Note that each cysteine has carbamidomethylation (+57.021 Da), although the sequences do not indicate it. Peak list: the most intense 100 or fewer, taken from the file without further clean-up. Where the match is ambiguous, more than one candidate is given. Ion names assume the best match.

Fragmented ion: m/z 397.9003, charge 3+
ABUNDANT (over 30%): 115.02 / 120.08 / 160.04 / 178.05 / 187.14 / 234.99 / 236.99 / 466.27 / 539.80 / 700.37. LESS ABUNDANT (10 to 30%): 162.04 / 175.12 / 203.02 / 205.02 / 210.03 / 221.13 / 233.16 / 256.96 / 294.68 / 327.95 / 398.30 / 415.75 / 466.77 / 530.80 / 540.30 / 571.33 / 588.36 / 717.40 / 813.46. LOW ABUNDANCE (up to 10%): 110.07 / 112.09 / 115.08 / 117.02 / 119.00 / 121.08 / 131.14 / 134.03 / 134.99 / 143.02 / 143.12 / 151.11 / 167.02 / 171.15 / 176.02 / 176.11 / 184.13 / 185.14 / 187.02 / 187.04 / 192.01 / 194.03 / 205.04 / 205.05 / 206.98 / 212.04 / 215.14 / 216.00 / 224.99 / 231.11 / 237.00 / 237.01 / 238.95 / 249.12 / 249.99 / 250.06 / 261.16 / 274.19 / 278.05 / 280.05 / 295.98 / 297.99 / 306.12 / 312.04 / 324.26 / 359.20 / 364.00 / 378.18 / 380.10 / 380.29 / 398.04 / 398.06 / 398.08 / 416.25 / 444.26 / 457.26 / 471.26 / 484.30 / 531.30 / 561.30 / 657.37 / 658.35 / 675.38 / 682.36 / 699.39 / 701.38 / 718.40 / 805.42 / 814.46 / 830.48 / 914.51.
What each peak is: 175.12 is y1; 274.19 is y2; 588.36 is y5; 294.68 is y5^2+; 717.40 is y6; 359.20 is y6^2+; 830.48 is y7; 415.75 is y7^2+; 466.27 is y8^2+; 539.80 is y9^2+; 261.16 is b2; 484.30 is y4-NH3; 571.33 is y5-NH3; 699.39 is y6-H2O; 700.37 is y6-NH3; 813.46 is y7-NH3; 914.51 is y8-NH3; 457.26 is y8-H2O^2+; 530.80 is y9-H2O^2+; 233.16 is a2; 112.09 is R-NH3 immonium; 120.08 is F immonium; 121.08 is F immonium M+1; 416.25 is y7^2+ M+1; 466.77 is y8^2+ M+1; 531.30 is y9-H2O^2+ M+1; 540.30 is y9^2+ M+1; 701.38 is y6-NH3 M+1; 718.40 is y6 M+1; 814.46 is y7-NH3 M+1
Candidates, best first:
1. IFTIESARVR (prob. 99%)
Modified residues: none | Calculated monoisotopic mass: 1190.6772 Da | Protein's organism: Mus musculus | Neutral mass: 1190.679 Da | Residues whose order the peaks leave open: S6-R8

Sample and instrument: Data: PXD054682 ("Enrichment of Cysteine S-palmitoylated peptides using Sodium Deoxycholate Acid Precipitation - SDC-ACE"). The study covers Acyrthosiphon pisum and Mus musculus. The sample: material: tissue membrane protein fraction (pooled TMT mix of six tissues); tmt channels: kidney, heart, brain, liver, brown adipose tissue, white adipose tissue (2 replicates each), tissue mixture; extract: SDC-ACE enriched de-palmitoylated peptides; method: TMTpro labelling, high pH RP fractionation, Orbitrap Exploris 480, HCD; fraction: high pH fraction 01. The digesting enzyme was trypsin. Method used for fragmentation: HCD.